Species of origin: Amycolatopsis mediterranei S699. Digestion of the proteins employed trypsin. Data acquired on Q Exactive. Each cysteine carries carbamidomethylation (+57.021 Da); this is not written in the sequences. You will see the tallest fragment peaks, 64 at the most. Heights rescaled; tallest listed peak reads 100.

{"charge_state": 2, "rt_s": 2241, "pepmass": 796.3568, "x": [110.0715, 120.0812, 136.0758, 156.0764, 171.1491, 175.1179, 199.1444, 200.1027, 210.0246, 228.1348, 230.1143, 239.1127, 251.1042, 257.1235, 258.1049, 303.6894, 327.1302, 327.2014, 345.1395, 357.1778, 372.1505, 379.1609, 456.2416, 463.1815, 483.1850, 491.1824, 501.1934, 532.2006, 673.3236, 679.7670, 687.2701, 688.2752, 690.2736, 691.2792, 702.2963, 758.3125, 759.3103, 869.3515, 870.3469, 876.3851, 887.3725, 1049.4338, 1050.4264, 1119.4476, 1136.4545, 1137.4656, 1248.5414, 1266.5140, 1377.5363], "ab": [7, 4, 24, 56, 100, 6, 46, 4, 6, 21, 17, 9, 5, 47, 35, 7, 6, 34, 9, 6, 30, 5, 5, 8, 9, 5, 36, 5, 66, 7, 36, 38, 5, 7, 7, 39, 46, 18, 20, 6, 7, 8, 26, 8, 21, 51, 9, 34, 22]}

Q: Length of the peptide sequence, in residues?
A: 13 residues in total.

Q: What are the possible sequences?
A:
- VVQESYQAWEDTH - firm

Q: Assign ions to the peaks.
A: 110.0715 = imm H, 136.0758 = imm Y, 156.0764 = y1, 171.1491 = a2, 199.1444 = b2, 200.1027 = int QA, 228.1348 = int VQ, 239.1127 = y2-H2O, 251.1042 = int SY, 257.1235 = y2, 327.1302 = int QES-H2O, 327.2014 = b3, 345.1395 = int QES, 357.1778 = int VQE, 372.1505 = y3, 379.1609 = int SYQ, 456.2416 = b4, 483.1850 = y4-H2O, 501.1934 = y4, 532.2006 = int WEDT, 687.2701 = y5, 688.2752 = y11-H2O^2+, 758.3125 = y6, 869.3515 = y7-NH3, 1049.4338 = y8, 1119.4476 = y9-NH3, 1136.4545 = y9

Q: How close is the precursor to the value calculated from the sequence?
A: Theoretical m/z 796.3548; mass error +2.5 ppm.

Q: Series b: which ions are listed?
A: b2, b3 and b4.

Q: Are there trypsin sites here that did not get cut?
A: It has none.